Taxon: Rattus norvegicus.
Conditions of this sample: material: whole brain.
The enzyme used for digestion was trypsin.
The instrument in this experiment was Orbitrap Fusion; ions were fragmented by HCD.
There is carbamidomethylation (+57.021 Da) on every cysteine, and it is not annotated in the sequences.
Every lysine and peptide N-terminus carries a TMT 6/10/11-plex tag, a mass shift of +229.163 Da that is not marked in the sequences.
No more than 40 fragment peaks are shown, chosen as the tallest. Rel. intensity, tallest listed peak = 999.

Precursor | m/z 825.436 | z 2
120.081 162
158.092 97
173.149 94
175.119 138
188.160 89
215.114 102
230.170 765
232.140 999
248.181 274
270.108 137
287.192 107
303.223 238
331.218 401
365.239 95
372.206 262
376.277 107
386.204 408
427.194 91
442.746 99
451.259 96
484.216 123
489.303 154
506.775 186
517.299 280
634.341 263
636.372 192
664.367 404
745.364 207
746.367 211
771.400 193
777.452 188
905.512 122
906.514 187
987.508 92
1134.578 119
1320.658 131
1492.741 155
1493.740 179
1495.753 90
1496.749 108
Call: TWFLQPFGPDGR 99%
Modified residues: only the fixed ones | Calculated monoisotopic mass: 1648.8565 Da | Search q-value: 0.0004 | From protein: Thrombospondin type-1 domain-containing protein 7A (Thsd7a, F1MA97)
Peak annotations:
imm F 120.081
y1-NH3 158.092
y1 175.119
y2-NH3 215.114
whole tag 230.170
y2 232.140
internal GPD 270.108
a1 303.223
b1 331.218
y4-NH3 427.194
y5-NH3 484.216
a2 489.303
b2 517.299
a3 636.372
b3 664.367
y7 745.364
b4 777.452
b5 905.512